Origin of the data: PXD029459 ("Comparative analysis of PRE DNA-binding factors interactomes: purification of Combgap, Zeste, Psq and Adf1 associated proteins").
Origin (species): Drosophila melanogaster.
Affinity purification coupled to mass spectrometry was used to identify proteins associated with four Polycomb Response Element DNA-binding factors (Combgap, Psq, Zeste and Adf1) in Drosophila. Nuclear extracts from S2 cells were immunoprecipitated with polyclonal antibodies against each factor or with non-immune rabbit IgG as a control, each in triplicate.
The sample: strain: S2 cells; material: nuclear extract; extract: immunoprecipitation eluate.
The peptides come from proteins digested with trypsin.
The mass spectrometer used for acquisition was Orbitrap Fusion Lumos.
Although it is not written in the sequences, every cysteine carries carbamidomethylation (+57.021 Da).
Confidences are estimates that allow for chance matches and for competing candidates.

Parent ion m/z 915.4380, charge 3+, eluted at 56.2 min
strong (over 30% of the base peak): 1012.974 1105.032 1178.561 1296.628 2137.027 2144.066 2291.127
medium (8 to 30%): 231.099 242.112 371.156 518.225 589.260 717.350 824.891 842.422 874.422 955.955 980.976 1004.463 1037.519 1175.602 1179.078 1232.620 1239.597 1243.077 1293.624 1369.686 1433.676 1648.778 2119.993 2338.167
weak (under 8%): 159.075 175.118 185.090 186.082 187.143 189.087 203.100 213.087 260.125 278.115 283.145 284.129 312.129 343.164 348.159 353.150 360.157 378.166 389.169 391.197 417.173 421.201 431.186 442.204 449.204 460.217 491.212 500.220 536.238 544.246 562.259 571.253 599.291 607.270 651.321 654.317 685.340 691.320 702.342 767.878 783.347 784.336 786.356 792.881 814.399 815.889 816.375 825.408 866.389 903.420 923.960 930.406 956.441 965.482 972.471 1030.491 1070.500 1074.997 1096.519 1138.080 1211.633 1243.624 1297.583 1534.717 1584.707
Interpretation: SATEFAINYVNTHGPLVM[Oxidation]ETNTYR [99%]
Mods: oxidation on M18; Chemical formula: C120H182N32O40S; Precursor mass error: +0.4 ppm; Intensity explained: 63%; Bonds covered: 16 of 23; Observed mass: 2743.292 Da; Residues the ladder does not order: S1-A2, P15-V17, M18-E19, T20-Y23
Annotated peaks: y17 2+ = 1012.974, y19 2+ = 1105.032, y20 2+ = 1178.561, y11 = 1296.628, y17-CH4SO 2+ = 980.976, y15 2+ = 874.422, y11-CH4SO = 1232.620, y16 2+ = 955.955, y10 = 1239.597, y18-H2O = 2119.993, y12 2+ = 717.350, y14 2+ = 824.891, y12 = 1433.676, y17-NH3 2+ = 1004.463, y20-H2O = 2338.167, b4-H2O = 371.156, y21 2+ = 1243.077, y10-CH4SO = 1175.602, b3-H2O = 242.112, y15-CH4SO 2+ = 842.422, b6-H2O = 589.260, y14 = 1648.778, b5-H2O = 518.225, y22 2+ = 1293.624, int(TE) = 231.099, y12-CH4SO = 1369.686, int(TEF) = 378.166, y7 = 930.406, b6 = 607.270, b10 = 1096.519, y13 2+ = 767.878, b4 = 389.169, int(TE-H2O) = 213.087, b3 = 260.125, y13 = 1534.717, b5 = 536.238, b7-H2O = 702.342, b8-H2O = 816.375, b18-H2O 2+ = 972.471, y16-CH4SO 2+ = 923.960, b2 = 159.075, y5 = 654.317, y14-H2O 2+ = 815.889, b15-H2O 2+ = 792.881, y12-CH4SO 2+ = 685.340, int(ATEF) = 449.204, y1 = 175.118, int(TE-CO) = 203.100, int(INY) = 391.197, int(TEF-H2O) = 360.157